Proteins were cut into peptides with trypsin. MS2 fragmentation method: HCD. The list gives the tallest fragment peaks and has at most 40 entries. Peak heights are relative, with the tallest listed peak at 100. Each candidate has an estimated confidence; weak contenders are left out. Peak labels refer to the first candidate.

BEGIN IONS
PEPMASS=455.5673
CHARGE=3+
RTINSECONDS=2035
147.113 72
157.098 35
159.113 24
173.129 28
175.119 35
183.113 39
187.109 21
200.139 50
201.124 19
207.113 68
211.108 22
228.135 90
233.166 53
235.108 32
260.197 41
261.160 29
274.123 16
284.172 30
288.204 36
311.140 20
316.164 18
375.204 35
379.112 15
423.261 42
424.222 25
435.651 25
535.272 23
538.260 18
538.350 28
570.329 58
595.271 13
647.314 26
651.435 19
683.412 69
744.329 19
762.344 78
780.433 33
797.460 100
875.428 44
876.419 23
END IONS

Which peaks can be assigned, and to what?
147.113 [y1 +K], 284.172 [y2 +H], 207.113 [y3^2 +E], 647.314 [y5 +SF], 762.344 [y6 +D], 875.428 [y7 +I], 157.098 [b2 +GV], 744.329 [y6-H2O]

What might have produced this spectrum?
GVVSFIDSFEHK
Probability correct: 99%